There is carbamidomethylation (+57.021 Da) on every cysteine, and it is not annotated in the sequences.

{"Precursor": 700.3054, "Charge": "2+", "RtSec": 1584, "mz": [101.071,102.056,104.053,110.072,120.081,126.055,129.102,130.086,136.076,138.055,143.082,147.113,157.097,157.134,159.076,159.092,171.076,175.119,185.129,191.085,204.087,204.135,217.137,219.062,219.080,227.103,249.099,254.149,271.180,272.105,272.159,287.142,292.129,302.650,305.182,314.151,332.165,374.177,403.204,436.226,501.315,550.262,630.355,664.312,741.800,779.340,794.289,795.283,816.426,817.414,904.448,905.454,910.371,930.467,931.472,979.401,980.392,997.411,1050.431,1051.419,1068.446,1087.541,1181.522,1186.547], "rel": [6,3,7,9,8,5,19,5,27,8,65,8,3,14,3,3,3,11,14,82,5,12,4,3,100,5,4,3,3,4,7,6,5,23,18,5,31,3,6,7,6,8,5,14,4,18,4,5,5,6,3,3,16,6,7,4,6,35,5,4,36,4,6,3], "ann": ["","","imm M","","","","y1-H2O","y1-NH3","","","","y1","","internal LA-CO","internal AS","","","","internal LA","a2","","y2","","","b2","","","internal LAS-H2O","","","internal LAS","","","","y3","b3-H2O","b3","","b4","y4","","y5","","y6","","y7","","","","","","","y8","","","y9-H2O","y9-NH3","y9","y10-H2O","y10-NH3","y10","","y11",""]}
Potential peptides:
1. SMLASMDNNMTGK	99%
Modifications: none
Formula: C54H94N16O21S3
Monoisotopic mass: 1398.5942 Da
Precursor mass error: +1.5 ppm
Matched intensity: 64%
Backbone bonds with an ion: 11 of 12
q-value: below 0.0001
Protein's organism: Echinococcus multilocularis
Observed mass: 1398.596 Da
Order not fixed by the main ion series: S1-M2
Further peaks fit a co-eluting peptide: QHMNGEDVVGVNGEEGGVLR (3+), giving y1 = 175.119, y5 = 501.315, y6 = 630.355, y8 = 816.426, y9 = 930.467

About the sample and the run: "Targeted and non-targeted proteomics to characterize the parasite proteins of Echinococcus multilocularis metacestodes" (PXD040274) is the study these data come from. The material is from Echinococcus multilocularis. Recorded for this sample: material: metacestode vesicle tissue; method: nanoLC C18, Q Exactive, data-dependent label-free. Digest: trypsin. The data were collected using HCD fragmentation.